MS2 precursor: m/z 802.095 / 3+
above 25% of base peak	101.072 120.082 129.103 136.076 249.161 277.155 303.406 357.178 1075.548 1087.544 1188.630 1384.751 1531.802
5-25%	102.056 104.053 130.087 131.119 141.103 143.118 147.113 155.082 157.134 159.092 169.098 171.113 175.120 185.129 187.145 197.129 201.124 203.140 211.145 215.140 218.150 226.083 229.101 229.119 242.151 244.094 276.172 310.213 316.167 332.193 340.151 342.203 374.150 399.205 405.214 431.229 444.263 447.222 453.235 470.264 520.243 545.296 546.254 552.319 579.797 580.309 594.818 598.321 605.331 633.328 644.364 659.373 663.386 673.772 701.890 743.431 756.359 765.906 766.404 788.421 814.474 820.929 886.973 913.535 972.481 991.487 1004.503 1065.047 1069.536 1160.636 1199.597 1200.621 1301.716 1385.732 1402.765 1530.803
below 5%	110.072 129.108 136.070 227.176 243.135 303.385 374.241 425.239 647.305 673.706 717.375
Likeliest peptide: YLQDLLQPAFKPW[Oxidation]ELVDNAK
Reliability: 0.75
Other possibilities: none of these (prob. 0.25)
Observed mass: 2403.263 Da
Ion assignments:
Imm-Q	101.072
Imm-E	102.056
Imm-F	120.082
y1-H2O	129.103
y1-NH3	130.087
Imm-Y	136.076
y1	147.113
Imm-W	159.092
y2-NH3	201.124
y2	218.150
a2	249.161
b2	277.155
int(PAF)	316.167
y3	332.193
int(DLL)	342.203
int(LQD)	357.178
b3	405.214
int(PAFK)	444.263
y4	447.222
int(LQDL)	470.264
b4	520.243
a5	605.331
b5	633.328
y6	659.373
y12^2	717.375
int(PW[Oxidation]ELVD)	756.359
y13^2	765.906
y13^2 isotope	766.404
y7	788.421
y14-H2O^2	820.929
y8-H2O	972.481
y9-H2O	1069.536
y9	1087.544
y13	1530.803
y13 isotope	1531.802

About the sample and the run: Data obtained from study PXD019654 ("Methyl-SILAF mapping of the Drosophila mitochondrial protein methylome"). Species of origin: Drosophila melanogaster. Protease: trypsin. How were the ions fragmented? By HCD.